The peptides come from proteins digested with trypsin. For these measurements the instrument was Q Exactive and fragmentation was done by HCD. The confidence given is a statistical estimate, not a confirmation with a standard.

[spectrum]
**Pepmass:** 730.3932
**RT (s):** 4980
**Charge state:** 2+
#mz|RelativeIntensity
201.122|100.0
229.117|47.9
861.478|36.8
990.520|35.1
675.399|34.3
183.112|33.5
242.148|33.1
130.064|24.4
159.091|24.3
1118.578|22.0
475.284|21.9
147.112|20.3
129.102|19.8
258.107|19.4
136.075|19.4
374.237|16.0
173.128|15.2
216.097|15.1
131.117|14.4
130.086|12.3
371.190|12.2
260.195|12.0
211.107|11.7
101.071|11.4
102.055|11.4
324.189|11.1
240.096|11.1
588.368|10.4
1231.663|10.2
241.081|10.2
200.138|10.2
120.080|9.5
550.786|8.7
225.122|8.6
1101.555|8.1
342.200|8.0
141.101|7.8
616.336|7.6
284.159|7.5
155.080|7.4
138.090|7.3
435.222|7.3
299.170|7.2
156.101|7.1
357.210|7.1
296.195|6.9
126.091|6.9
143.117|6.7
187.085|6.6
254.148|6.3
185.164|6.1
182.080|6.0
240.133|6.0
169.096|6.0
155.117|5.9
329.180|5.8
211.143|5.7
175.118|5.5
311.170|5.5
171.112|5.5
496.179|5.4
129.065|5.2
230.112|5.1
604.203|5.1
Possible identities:
- EVIQEWSLTNIK, probability 99%
Modifications: none
Monoisotopic mass: 1458.7718 Da
Precursor mass error: +0.0 ppm
Explained intensity: 68%
Cleavages seen: 10 of 11
Neutral mass: 1458.772 Da
Stretches of unproven order: E1-V2
Fragment matches: 201.122: a2, 229.117: b2, 861.478: y7, 990.520: y8, 675.399: y6, 242.148: int. IQ, 159.091: imm. W, 1118.578: y9, 475.284: y4, 147.112: y1, 129.102: y1-H2O, 258.107: int. QE, 374.237: y3, 216.097: int. TN, 130.086: y1-NH3, 371.190: int. IQE, 260.195: y2, 211.107: b2-H2O, 101.071: imm. Q, 102.055: a1, 324.189: b3-H2O, 240.096: int. QE-H2O, 588.368: y5, 1231.663: y10, 550.786: y9-H2O²⁺, 1101.555: y9-NH3, 342.200: b3, 616.336: y10²⁺, 357.210: y3-NH3, 329.180: int. LTN, 311.170: int. LTN-H2O, 230.112: int. QE-CO